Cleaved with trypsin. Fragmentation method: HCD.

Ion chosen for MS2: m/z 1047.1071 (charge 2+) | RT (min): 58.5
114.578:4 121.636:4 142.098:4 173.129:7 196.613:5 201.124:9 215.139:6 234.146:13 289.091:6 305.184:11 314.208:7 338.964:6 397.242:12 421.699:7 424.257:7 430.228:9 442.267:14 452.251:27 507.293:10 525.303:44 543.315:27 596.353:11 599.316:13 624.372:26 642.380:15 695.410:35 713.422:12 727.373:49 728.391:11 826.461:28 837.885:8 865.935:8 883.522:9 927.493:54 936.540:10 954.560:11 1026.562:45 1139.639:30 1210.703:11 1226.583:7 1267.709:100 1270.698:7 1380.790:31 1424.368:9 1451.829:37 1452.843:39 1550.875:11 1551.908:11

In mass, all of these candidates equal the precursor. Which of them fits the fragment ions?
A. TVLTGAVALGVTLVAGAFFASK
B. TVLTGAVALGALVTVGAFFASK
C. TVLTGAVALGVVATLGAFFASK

Candidate B, TVLTGAVALGALVTVGAFFASK.

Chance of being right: 99%
Explained peaks: {"173.129": "a2", "201.124": "b2", "215.139": "int. LT", "234.146": "y2", "305.184": "y3", "314.208": "b3", "397.242": "b4-H2O", "452.251": "y4", "525.303": "b6-H2O", "543.315": "b6", "599.316": "y5", "624.372": "b7-H2O", "642.380": "b7", "695.410": "b8-H2O", "713.422": "b8", "727.373": "y7", "826.461": "y8", "883.522": "b10", "927.493": "y9", "936.540": "b11-H2O", "954.560": "b11", "1026.562": "y10", "1139.639": "y11", "1210.703": "y12", "1267.709": "y13", "1380.790": "y14", "1451.829": "y15", "1452.843": "y15 isotope", "1550.875": "y16"}